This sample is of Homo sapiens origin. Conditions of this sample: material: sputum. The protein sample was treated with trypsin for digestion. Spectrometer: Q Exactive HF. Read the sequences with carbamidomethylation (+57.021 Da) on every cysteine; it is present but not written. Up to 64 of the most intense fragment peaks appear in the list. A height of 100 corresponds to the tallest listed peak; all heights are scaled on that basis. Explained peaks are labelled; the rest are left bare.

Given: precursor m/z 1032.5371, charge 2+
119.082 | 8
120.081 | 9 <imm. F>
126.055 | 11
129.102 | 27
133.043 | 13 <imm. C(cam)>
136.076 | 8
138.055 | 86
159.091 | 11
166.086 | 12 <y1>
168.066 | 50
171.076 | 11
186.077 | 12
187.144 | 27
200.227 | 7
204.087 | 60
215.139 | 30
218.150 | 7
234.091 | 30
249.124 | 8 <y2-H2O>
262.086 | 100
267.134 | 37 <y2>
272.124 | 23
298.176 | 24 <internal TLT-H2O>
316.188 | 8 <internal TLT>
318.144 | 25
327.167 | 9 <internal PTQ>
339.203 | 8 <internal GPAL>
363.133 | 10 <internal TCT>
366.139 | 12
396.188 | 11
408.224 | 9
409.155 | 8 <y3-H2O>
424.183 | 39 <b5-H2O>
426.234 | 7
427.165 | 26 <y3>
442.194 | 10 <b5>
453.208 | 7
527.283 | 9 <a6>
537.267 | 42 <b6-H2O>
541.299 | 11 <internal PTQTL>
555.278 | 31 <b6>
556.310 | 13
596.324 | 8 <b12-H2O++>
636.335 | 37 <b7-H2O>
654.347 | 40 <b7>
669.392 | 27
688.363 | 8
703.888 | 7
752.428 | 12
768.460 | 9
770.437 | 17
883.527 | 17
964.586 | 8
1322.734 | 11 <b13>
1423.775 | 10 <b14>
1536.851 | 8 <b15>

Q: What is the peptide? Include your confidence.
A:
  ESGPALVKPTQTLTLTCTF: firm

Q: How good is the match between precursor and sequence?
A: From the calculated m/z, 1032.5377, an error of -0.6 ppm follows.

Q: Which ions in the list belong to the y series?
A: y1, y2 and y3.